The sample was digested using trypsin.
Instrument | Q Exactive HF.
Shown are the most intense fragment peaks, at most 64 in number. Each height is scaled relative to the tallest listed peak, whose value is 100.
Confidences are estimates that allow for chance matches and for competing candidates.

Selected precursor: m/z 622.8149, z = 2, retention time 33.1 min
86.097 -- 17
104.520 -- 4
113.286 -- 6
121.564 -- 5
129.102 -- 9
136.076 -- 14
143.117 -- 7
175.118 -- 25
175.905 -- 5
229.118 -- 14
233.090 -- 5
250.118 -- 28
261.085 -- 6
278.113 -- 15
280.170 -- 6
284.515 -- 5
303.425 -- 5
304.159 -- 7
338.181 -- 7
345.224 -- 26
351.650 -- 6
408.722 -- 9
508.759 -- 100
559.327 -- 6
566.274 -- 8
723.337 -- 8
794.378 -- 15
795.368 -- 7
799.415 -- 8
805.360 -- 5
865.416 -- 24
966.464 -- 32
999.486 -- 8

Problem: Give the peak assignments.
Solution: y1 +R 175.118; y2 +E 304.159; y4 +VR 559.327; y6²⁺ +QE 408.722; y8²⁺ +AE 508.759; y9²⁺ +D 566.274; b2 +ID 229.118; y6-NH3 799.415; y8-NH3 999.486; imm. L/I 86.097

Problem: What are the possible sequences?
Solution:
- IDAEQEVRER | 99%

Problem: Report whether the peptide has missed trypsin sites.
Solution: Yes, 1: after R8.

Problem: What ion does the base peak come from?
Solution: m/z 508.759 = y8²⁺; the last 8 residues (AEQEVRER), charge 2+.

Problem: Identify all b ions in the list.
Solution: b2.

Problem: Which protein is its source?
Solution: Ribonuclease Y (rny, A0ABN3Z8I5), residues 71 to 80.